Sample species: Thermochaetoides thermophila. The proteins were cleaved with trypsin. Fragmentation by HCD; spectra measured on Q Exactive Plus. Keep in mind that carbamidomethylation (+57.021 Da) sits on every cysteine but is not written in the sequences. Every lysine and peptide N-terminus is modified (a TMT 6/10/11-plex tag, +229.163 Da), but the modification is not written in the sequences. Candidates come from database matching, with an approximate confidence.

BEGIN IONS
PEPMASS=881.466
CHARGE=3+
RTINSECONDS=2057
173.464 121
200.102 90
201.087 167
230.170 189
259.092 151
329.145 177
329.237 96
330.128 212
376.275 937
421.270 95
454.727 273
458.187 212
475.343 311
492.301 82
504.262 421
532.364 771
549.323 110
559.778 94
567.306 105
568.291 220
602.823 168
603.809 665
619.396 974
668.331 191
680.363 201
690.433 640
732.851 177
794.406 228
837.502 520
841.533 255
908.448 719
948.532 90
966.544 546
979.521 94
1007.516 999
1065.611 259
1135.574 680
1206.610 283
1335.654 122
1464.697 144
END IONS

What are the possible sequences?
VYGMNNVQAEELVEFASGVK
Match confidence: near certain, 99%

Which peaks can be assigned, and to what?
m/z 200.102: QA internal
m/z 201.087: AE internal
m/z 230.170: tag ion
m/z 259.092: EE internal
m/z 329.145: QAE internal
m/z 329.237: b1
m/z 330.128: AEE internal
m/z 376.275: y1
m/z 458.187: QAEE internal
m/z 475.343: y2
m/z 492.301: b2
m/z 532.364: y3
m/z 549.323: b3
m/z 619.396: y4
m/z 680.363: b4
m/z 690.433: y5
m/z 794.406: b5
m/z 837.502: y6
m/z 908.448: b6
m/z 948.532: y7-18
m/z 966.544: y7
m/z 979.521: a7
m/z 1007.516: b7
m/z 1065.611: y8
m/z 1135.574: b8
m/z 1206.610: b9
m/z 1335.654: b10
m/z 1464.697: b11